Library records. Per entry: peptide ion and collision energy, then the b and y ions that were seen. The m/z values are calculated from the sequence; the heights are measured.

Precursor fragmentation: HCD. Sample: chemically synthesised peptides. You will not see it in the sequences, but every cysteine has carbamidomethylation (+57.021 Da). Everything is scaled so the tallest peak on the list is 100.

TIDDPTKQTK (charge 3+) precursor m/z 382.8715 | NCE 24
147.113 15 y1
215.139 11 b2
248.160 2 y2
330.166 2 b3
351.711 62 y6^2+
376.219 5 y3
409.224 12 y7^2+
445.193 3 b4
466.738 100 y8^2+
504.314 4 y4
523.280 37 y9^2+
605.362 4 y5
702.414 11 y6
817.441 2 y7

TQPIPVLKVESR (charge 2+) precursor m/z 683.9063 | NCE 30
175.119 2 y1
230.114 74 b2
262.151 11 y2
327.166 12 b3
391.194 2 y3
440.250 9 b4
464.285 74 y8^2+
490.262 3 y4
520.827 3 y9^2+
569.353 48 y10^2+
618.357 6 y5
731.441 7 y6
830.509 2 y7
927.562 100 y8
1040.646 5 y9
1137.699 76 y10

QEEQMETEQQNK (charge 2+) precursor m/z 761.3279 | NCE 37
147.113 32 y1
258.108 95 b2
261.156 100 y2
387.151 51 b3
389.214 42 y3
515.210 3 b4
517.273 41 y4
646.315 48 y5
747.363 74 y6
876.406 62 y7
1007.446 25 y8
1135.505 3 y9
1264.547 7 y10

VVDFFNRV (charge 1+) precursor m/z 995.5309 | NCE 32
199.144 3 b2
274.187 2 y2
314.171 18 b3
388.230 3 y3
461.239 8 b4
535.299 5 y4
608.308 3 b5
682.367 100 y5
722.351 2 b6
797.394 4 y6
878.452 10 b7
896.462 97 y7